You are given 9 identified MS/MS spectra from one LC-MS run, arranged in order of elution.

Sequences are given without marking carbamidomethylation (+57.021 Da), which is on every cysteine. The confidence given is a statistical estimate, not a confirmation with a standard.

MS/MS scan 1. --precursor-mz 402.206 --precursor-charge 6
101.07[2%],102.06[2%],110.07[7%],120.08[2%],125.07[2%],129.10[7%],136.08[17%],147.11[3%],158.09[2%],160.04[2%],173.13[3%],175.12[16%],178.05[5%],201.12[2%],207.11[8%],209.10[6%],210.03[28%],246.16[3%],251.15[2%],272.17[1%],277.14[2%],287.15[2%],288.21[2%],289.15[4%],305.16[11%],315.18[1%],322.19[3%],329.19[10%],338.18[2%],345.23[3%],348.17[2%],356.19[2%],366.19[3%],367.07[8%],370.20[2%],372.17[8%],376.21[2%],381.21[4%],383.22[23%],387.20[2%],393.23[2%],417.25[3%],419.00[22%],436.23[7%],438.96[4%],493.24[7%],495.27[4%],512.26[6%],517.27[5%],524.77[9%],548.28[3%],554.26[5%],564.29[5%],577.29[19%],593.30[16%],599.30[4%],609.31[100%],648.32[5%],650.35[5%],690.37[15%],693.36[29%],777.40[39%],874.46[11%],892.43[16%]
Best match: AYAHLNQQPSLHRPADPEHAR
Conf.: high, 90%
Other possibilities: n/a
Modifications: none
Elemental formula: C104H158N36O31
Share of listed intensity explained: 55%
Ion assignments:
| m/z | ion |
|---|---|
| 175.12 | y(1)+ |
| 246.16 | y(2)+ |
| 383.22 | y(3)+ |
| 512.26 | y(4)+ |
| 609.31 | y(5)+ |
| 305.16 | y(5)++ |
| 892.43 | y(8)+ |
| 524.77 | y(9)++ |
| 593.30 | y(10)++ |
| 693.36 | y(12)++ |
| 158.09 | y(1)-NH3+ |
| 366.19 | y(3)-NH3+ |
| 207.11 | a(2)+ |
| 173.13 | internal-SL-CO |
| 201.12 | internal-SL |
| 209.10 | internal-AH |
| 251.15 | internal-HL |
| 322.19 | internal-AHL |
| 338.18 | internal-SLH |
| 356.19 | internal-LNQ |
| 372.17 | internal-YAH |
| 436.23 | internal-AHLN |
| 101.07 | imm. Q |
| 102.06 | imm. E |
| 110.07 | imm. H |
| 136.08 | imm. Y |

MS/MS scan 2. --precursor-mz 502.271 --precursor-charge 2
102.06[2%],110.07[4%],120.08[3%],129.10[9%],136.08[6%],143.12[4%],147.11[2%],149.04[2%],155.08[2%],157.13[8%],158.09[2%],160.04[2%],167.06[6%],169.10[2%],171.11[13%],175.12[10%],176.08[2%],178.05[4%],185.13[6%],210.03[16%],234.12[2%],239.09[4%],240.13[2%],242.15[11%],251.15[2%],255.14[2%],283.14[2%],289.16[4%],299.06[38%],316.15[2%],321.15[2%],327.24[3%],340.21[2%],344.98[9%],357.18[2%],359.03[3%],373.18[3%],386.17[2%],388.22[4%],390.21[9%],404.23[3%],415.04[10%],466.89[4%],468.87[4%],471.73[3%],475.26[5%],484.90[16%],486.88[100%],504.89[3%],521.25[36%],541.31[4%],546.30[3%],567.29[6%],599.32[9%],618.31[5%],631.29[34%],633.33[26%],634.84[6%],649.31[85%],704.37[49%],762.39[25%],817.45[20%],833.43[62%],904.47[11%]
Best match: VAAIQMTGGR
Conf.: very high, 99%
Other possibilities: n/a
Modifications: none
Elemental formula: C41H74N14O13S
Share of listed intensity explained: 42%
Ion assignments:
| m/z | ion |
|---|---|
| 175.12 | y(1)+ |
| 289.16 | y(3)+ |
| 390.21 | y(4)+ |
| 521.25 | y(5)+ |
| 649.31 | y(6)+ |
| 762.39 | y(7)+ |
| 833.43 | y(8)+ |
| 904.47 | y(9)+ |
| 171.11 | b(2)+ |
| 242.15 | b(3)+ |
| 158.09 | y(1)-NH3+ |
| 631.29 | y(6)-H2O+ |
| 316.15 | y(6)-H2O++ |
| 143.12 | a(2)+ |
Further peaks fit a co-eluting peptide: ALLASAATQR (2+, m/z 501.29): b(2)+ 185.13, y(4)+ 475.26, y(5)+ 546.30, y(6)+ 633.33, y(7)+ 704.37, y(8)+ 817.45

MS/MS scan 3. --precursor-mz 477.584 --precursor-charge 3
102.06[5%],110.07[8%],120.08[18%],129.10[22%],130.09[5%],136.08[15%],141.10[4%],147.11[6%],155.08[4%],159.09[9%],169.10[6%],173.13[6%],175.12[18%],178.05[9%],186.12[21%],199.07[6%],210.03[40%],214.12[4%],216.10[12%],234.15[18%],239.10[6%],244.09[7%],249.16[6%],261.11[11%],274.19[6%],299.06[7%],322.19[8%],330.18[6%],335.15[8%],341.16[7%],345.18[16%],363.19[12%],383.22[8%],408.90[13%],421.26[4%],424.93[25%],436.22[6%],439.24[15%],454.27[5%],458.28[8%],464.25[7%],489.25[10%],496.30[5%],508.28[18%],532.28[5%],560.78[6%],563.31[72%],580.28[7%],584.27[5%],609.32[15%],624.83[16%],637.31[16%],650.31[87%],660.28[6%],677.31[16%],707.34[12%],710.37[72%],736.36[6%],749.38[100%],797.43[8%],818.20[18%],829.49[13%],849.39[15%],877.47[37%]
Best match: NVPGWKVGESTTR
Conf.: very high, 99%
Other possibilities: n/a
Modifications: none
Elemental formula: C62H99N19O20
Share of listed intensity explained: 34%
Ion assignments:
| m/z | ion |
|---|---|
| 175.12 | y(1)+ |
| 464.25 | y(4)+ |
| 650.31 | y(6)+ |
| 749.38 | y(7)+ |
| 877.47 | y(8)+ |
| 439.24 | y(8)++ |
| 532.28 | y(9)++ |
| 560.78 | y(10)++ |
| 609.32 | y(11)++ |
| 214.12 | b(2)+ |
| 186.12 | a(2)+ |
| 341.16 | internal-PGW |
| 102.06 | imm. E |
| 159.09 | imm. W |

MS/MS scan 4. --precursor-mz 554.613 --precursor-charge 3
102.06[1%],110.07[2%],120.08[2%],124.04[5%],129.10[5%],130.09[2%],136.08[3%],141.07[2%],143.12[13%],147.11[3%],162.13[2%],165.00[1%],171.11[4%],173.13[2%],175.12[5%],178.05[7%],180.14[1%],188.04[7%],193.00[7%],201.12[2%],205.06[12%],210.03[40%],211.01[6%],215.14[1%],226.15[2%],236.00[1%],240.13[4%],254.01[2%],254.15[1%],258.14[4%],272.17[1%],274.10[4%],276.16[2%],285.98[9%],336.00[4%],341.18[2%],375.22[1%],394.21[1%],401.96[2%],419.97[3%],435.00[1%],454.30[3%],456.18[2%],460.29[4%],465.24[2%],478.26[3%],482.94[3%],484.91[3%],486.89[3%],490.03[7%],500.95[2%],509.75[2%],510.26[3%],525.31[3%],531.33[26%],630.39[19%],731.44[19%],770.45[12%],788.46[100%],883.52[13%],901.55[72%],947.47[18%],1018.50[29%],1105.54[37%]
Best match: GLEGSLSADEAKEVEK
Conf.: high, 90%
Other possibilities: n/a
Modifications: none
Elemental formula: C69H116N18O29
Share of listed intensity explained: 22%
Ion assignments:
| m/z | ion |
|---|---|
| 147.11 | y(1)+ |
| 276.16 | y(2)+ |
| 375.22 | y(3)+ |
| 947.47 | y(8)+ |
| 1018.50 | y(9)+ |
| 509.75 | y(9)++ |
| 1105.54 | y(10)+ |
| 171.11 | b(2)+ |
| 129.10 | y(1)-H2O+ |
| 130.09 | y(1)-NH3+ |
| 258.14 | y(2)-H2O+ |
| 465.24 | y(8)-H2O++ |
| 143.12 | a(2)+ |
| 274.10 | internal-EGS |
| 102.06 | imm. E |
Further peaks fit a co-eluting peptide: GM[Oxidation]LGTVATIAR (2+, m/z 553.31): y(1)+ 175.12, b(2)+ 205.06, y(4)+ 460.29, y(5)+ 531.33, y(6)+ 630.39, y(7)+ 731.44, y(8)+ 788.46, y(9)+ 901.55

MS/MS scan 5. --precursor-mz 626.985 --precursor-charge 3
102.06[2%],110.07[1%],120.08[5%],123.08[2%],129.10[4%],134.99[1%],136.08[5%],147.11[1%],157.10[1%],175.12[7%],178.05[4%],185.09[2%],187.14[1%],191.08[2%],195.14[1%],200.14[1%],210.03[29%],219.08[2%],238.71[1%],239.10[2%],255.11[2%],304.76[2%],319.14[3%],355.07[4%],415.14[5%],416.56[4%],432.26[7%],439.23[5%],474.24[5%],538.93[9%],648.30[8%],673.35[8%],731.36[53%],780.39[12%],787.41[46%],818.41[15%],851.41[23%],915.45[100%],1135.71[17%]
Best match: RM[Oxidation]GLFTELPSPSDVSAR
Conf.: high, 90%
Other possibilities: n/a
Modifications: oxidation on M2
Elemental formula: C80H131N23O27S
Share of listed intensity explained: 66%
Ion assignments:
| m/z | ion |
|---|---|
| 175.12 | y(1)+ |
| 432.26 | y(4)+ |
| 731.36 | y(7)+ |
| 818.41 | y(8)+ |
| 915.45 | y(9)+ |
| 851.41 | b(7)+ |
| 787.41 | b(7)-CH4SO+ |
| 474.24 | b(8)-NH3++ |
| 157.10 | internal-PS-CO |
| 185.09 | internal-PS |
| 102.06 | imm. E |
| 120.08 | imm. F |

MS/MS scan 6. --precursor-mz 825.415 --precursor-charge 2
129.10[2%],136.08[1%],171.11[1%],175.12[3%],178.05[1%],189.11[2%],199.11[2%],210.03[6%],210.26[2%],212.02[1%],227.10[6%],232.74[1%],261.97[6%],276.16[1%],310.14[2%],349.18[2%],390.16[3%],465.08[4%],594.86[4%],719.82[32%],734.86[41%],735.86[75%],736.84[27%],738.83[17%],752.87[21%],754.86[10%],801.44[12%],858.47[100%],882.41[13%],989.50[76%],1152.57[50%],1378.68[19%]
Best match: IGTPEYMGPELISSR
Conf.: very high, 99%
Other possibilities: n/a
Modifications: none
Elemental formula: C72H116N18O24S
Share of listed intensity explained: 50%
Ion assignments:
| m/z | ion |
|---|---|
| 175.12 | y(1)+ |
| 349.18 | y(3)+ |
| 801.44 | y(7)+ |
| 858.47 | y(8)+ |
| 989.50 | y(9)+ |
| 1152.57 | y(10)+ |
| 1378.68 | y(12)+ |
| 171.11 | b(2)+ |
| 199.11 | internal-TP |
| 227.10 | internal-PE |
| 136.08 | imm. Y |

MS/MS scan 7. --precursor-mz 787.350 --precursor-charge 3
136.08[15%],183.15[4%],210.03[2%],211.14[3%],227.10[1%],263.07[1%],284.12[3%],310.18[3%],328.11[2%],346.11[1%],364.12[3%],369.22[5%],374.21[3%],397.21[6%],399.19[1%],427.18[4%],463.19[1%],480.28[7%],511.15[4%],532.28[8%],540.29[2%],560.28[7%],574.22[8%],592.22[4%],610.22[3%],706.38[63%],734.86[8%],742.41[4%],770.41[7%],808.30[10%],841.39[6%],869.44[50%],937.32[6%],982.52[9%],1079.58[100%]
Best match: ESEVM[Oxidation]TDM[Oxidation]YYPIYPEGLYK
Conf.: high, 90%
Other possibilities: n/a
Modifications: oxidation on M5 and oxidation on M8
Elemental formula: C107H154N20O36S2
Share of listed intensity explained: 88%
Ion assignments:
| m/z | ion |
|---|---|
| 310.18 | y(2)+ |
| 480.28 | y(4)+ |
| 706.38 | y(6)+ |
| 869.44 | y(7)+ |
| 982.52 | y(8)+ |
| 1079.58 | y(9)+ |
| 540.29 | y(9)++ |
| 592.22 | b(5)+ |
| 808.30 | b(7)+ |
| 328.11 | b(3)-H2O+ |
| 427.18 | b(4)-H2O+ |
| 574.22 | b(5)-H2O+ |
| 937.32 | b(8)-H2O+ |
| 183.15 | internal-PI-CO |
| 211.14 | internal-PI |
| 227.10 | internal-PE |
| 263.07 | internal-DM[Oxidation] |
| 284.12 | internal-PEG |
| 364.12 | internal-M[Oxidation]TD |
| 374.21 | internal-YPI |
| 397.21 | internal-PEGL |
| 463.19 | internal-SEVM[Oxidation] |
| 511.15 | internal-M[Oxidation]TDM[Oxidation] |
| 560.28 | internal-PEGLY |
| 136.08 | imm. Y |

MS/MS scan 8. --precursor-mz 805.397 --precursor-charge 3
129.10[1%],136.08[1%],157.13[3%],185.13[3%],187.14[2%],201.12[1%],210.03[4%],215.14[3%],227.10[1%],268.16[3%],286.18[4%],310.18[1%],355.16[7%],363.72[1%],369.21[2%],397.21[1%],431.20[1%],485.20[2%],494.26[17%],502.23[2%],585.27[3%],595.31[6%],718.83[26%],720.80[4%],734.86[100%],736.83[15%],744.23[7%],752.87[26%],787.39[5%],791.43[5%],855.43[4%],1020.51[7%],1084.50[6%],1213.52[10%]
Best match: AITLTPEQFTVENDLM[Oxidation]TPSYK
Conf.: high, 90%
Other possibilities: n/a
Modifications: oxidation on M16
Elemental formula: C107H168N24O37S
Share of listed intensity explained: 26%
Ion assignments:
| m/z | ion |
|---|---|
| 310.18 | y(2)+ |
| 397.21 | y(3)+ |
| 494.26 | y(4)+ |
| 595.31 | y(5)+ |
| 855.43 | y(7)+ |
| 1084.50 | y(9)+ |
| 1213.52 | y(10)+ |
| 185.13 | b(2)+ |
| 286.18 | b(3)+ |
| 129.10 | y(1)-H2O+ |
| 791.43 | y(7)-CH4SO+ |
| 268.16 | b(3)-H2O+ |
| 157.13 | a(2)+ |
| 355.16 | internal-PEQ |
| 136.08 | imm. Y |

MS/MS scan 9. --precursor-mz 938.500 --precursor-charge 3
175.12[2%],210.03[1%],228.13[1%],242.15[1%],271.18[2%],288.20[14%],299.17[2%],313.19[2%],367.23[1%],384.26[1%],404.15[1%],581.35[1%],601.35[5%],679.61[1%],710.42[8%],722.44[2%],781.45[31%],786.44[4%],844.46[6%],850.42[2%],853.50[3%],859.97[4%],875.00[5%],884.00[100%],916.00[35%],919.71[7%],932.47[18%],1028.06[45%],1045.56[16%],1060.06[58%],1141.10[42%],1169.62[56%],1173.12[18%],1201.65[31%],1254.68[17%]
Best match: AAVGLGPEPGM[Oxidation]VPERVVLEDAPLPDIR
Conf.: high, 90%
Other possibilities: n/a
Modifications: oxidation on M11
Elemental formula: C124H205N33O39S
Share of listed intensity explained: 34%
Ion assignments:
| m/z | ion |
|---|---|
| 175.12 | y(1)+ |
| 288.20 | y(2)+ |
| 710.42 | y(6)+ |
| 781.45 | y(7)+ |
| 859.97 | y(15)++ |
| 1060.06 | y(19)++ |
| 1173.12 | y(21)++ |
| 242.15 | b(3)+ |
| 299.17 | b(4)+ |
| 271.18 | y(2)-NH3+ |
| 1028.06 | y(19)-CH4SO++ |
| 228.13 | internal-AVG |

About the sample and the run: Sample from Chlamydomonas reinhardtii. Lipid droplets isolated by sucrose gradient flotation from French-press lysed N-starved cells, detergent and salt washed, trypsin digested, nanoLC-MS/MS on Q Exactive HF, label-free. The sample was digested using trypsin. Acquired on Q Exactive HF.